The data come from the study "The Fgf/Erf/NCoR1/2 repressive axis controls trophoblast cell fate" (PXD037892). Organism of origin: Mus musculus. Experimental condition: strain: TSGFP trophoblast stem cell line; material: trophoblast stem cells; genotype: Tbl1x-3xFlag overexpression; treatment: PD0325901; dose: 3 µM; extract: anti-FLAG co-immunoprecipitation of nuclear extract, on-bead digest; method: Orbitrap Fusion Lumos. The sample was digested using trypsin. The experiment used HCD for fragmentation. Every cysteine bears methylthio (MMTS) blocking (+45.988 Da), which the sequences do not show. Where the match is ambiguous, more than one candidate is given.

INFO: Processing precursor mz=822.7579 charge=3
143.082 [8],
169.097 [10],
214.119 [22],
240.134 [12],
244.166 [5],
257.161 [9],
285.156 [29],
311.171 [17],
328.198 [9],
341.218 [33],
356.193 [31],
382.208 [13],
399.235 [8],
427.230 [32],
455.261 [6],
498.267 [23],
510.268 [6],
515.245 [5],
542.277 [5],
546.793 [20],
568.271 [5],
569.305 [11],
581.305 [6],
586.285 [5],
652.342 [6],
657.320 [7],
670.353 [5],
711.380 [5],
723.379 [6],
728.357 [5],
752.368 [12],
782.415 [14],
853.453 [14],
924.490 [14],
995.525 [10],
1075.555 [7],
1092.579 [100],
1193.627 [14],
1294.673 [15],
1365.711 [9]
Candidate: AAAAAAAATATSTAATTPAAAAQQNPPK (confidence 0.99)
Modified residues: none; Chemical formula: C103H172N32O38; Calculated mass: 2465.2510 Da; Explained intensity: 91%; Cleavages seen: 20 of 27; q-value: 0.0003; Protein: F-box-like/WD repeat-containing protein TBL1X (Tbl1x, Q9QXE7); Taxon: Mus musculus; Measured neutral mass: 2465.252 Da; Residues whose order the peaks leave open: A10-A14, P27-K28
Ions assigned:
244.166: y2
341.218: y3
455.261: y4
711.380: y6
782.415: y7
853.453: y8
924.490: y9
995.525: y10
1092.579: y11
546.793: y11++
1193.627: y12
1294.673: y13
1365.711: y14
143.082: b2
214.119: b3
285.156: b4
356.193: b5
427.230: b6
498.267: b7
569.305: b8
670.353: b9
1075.555: y11-NH3
652.342: b9-H2O
723.379: b10-H2O
257.161: a4
328.198: a5
399.235: a6
169.097: internal-PA
240.134: internal-PAA
311.171: internal-PAAA
382.208: internal-PAAAA
510.268: internal-PAAAAQ